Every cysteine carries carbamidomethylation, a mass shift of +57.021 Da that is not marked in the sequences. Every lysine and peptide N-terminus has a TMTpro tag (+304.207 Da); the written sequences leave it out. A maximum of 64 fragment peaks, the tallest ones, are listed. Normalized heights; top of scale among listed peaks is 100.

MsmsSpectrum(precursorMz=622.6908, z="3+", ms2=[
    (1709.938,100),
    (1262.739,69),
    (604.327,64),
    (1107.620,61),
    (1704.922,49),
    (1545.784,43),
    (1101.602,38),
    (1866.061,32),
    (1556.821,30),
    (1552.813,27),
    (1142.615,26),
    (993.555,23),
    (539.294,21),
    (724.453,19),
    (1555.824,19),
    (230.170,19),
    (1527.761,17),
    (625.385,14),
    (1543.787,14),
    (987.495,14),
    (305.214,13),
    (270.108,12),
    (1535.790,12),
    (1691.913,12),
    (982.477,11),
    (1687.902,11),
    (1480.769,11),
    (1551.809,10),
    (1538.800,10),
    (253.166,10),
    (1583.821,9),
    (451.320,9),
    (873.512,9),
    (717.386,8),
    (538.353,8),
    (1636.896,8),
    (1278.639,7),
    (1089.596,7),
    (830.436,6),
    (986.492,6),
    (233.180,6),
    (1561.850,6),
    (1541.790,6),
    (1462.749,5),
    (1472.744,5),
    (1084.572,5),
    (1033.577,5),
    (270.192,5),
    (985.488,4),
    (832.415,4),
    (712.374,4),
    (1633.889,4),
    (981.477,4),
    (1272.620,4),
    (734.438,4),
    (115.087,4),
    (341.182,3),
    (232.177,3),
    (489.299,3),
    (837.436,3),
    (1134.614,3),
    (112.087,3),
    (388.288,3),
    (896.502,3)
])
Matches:
- PSDLRPGDVSSK, confident
Formula: C68[13C]14H138N18[15N]4O26 | Calculated monoisotopic mass: 1865.0504 Da | Precursor error: +0.1 ppm | Matched intensity: 31% | Bonds covered: 8 of 11 | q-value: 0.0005 | Protein match: Caldesmon (CALD1, Q05682) | Neutral mass: 1865.051 Da | Order not fixed by the main ion series: P1-S2, L4-R5, G7-D8
What each peak is:
1262.739,y9
604.327,b3
1866.061,precursor
1142.615,b8
993.555,y7
724.453,y4
625.385,y3
305.214,intact tag
270.108,internal PGD
451.320,y1
873.512,b5
538.353,y2
489.299,b2
112.087,immonium R-NH3
896.502,y6

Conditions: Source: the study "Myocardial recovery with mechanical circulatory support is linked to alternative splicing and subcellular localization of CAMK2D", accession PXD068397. The sample under study is from Homo sapiens. For digestion, trypsin was used. Instrument of acquisition: Q Exactive HF-X. Fragment peaks have been charge-reduced to 1+ wherever their charge could be determined.